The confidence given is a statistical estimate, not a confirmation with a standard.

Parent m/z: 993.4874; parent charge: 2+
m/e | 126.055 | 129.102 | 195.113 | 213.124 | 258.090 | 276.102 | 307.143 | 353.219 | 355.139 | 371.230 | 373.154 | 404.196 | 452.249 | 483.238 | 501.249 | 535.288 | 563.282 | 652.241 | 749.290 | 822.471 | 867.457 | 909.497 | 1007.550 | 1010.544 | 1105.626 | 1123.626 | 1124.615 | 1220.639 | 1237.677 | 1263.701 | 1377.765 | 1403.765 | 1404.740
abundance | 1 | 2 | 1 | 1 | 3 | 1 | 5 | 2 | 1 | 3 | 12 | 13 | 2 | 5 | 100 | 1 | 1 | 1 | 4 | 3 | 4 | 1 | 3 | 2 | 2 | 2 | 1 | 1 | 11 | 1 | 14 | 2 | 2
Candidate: KLEPSGPISTINPC[+47.9847]PPC[+57.0215]K - high, 90%
Modifications: trioxidation on C14 and carbamidomethylation on C17
Molecular formula: C84H140N22O29S2
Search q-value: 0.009
Order not shown by the fragments: K1-E3, P4-I8, C17-K18
Matched peaks: 501.249 (y4); 404.196 (y3); 1237.677 (b12); 307.143 (y2); 483.238 (y4-H2O); 749.290 (y6); 822.471 (b8); 258.090 (internal-PC[+57.0215]); 371.230 (b3); 1123.626 (b11); 452.249 (internal-PSGPI); 1010.544 (b10); 129.102 (y1-H2O); 1105.626 (b11-H2O); 353.219 (b3-H2O); 652.241 (y5); 1220.639 (b12-NH3); 909.497 (b9); 195.113 (internal-PP)

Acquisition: Source species: Rattus norvegicus. Conditions of this sample: material: primary hippocampal neurons, immunoprecipitate; time: 10 days in vitro. Cleaved with trypsin. Measurements were performed with Q Exactive HF-X as the instrument. Charge deconvolution was applied to those fragments whose charge was readable.